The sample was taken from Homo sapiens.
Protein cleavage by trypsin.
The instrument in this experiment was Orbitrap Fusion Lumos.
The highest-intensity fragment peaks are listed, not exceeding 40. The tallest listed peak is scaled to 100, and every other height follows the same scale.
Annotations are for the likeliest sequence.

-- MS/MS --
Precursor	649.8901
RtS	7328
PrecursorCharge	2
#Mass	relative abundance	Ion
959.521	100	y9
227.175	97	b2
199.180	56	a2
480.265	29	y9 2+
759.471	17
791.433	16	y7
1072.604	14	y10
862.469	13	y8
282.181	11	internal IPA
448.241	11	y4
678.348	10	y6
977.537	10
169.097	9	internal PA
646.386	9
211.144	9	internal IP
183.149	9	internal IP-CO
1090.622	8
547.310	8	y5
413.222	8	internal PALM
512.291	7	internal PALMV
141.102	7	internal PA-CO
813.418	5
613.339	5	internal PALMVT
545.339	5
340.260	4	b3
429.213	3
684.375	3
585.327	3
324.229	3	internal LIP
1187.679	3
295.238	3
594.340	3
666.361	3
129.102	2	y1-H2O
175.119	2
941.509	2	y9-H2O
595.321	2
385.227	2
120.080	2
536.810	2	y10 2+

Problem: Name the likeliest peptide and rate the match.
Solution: ILIPALMVTAEK (prob. 0.99)

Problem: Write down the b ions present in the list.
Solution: b2 and b3.